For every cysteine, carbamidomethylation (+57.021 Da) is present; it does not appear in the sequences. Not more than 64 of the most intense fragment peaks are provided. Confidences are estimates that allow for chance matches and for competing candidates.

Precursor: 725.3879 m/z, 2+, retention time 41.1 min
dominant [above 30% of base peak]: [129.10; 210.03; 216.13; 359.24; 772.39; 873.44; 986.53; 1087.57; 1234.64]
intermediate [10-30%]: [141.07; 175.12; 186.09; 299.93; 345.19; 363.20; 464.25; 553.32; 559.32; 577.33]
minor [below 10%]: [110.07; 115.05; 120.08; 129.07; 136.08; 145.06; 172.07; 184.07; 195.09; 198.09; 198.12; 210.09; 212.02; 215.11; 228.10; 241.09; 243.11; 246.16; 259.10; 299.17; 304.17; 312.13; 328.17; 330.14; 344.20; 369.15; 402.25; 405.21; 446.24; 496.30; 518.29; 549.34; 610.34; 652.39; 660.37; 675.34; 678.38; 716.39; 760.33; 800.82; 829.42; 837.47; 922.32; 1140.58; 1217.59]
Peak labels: 175.12 -> y1 +R, 402.25 -> y3 +QV, 675.34 -> y6 +GSE, 772.39 -> y7 +P, 873.44 -> y8 +T, 986.53 -> y9 +I, 1087.57 -> y10 +T, 1234.64 -> y11 +F, 216.13 -> b2 +SK, 363.20 -> b3 +F, 464.25 -> b4 +T, 577.33 -> b5 +I, 678.38 -> b6 +T, 198.12 -> b2-H2O, 345.19 -> b3-H2O, 446.24 -> b4-H2O, 559.32 -> b5-H2O, 660.37 -> b6-H2O, 549.34 -> a5, 716.39 -> prec-H2O²⁺, 145.06 -> GS internal, 120.08 -> immonium F
Interpretation: SKFTITPGSEQVR, 99%
Modified residues: none | Monoisotopic mass: 1448.7623 Da | Precursor mass error: -0.8 ppm | Matched intensity: 57% | Bond coverage: 8 of 12 | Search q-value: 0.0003 | From protein: Aconitate hydratase, mitochondrial (A0A0F7SWH2) | Location: 411-423 | Measured neutral mass: 1448.761 Da

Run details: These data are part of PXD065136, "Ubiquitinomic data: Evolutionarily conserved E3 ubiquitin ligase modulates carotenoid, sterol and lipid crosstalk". The specimen is from Phaffia rhodozyma. Sample conditions: strain: CBS 6938; genotype: wild type; material: cells; time: 12 h culture; extract: K-ε-GG ubiquitin remnant peptide enrichment. For digestion, trypsin was used. Instrument = Q Exactive HF-X; fragmentation = HCD.